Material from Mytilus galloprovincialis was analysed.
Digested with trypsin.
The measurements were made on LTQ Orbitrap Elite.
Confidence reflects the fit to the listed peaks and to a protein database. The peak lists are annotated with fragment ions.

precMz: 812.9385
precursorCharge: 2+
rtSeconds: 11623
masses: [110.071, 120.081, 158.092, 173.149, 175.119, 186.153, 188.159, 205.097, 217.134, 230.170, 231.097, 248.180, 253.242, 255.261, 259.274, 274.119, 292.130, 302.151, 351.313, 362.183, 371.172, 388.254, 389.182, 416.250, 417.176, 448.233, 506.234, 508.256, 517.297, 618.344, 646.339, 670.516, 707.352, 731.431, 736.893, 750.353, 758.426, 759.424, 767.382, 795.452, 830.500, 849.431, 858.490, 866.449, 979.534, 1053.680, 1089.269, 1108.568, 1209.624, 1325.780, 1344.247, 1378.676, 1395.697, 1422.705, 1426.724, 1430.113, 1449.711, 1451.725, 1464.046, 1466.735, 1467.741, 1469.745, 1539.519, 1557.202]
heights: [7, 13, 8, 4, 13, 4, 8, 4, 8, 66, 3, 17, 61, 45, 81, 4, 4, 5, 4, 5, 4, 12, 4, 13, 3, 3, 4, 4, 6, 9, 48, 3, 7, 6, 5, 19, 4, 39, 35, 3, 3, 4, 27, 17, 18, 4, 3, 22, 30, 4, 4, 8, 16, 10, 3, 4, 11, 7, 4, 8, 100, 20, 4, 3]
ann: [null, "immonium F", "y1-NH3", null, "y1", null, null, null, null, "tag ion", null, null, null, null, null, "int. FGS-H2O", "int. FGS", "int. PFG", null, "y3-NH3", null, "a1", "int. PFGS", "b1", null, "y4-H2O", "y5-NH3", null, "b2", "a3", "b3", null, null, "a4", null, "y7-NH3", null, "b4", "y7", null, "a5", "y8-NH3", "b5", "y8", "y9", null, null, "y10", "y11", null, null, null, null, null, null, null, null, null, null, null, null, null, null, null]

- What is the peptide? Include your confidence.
    [TMT6plex]-WTEIVPFGSFGR (0.99)

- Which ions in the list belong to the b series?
  b1, b2, b3, b4 and b5.

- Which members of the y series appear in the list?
  y1, y7, y8, y9, y10 and y11.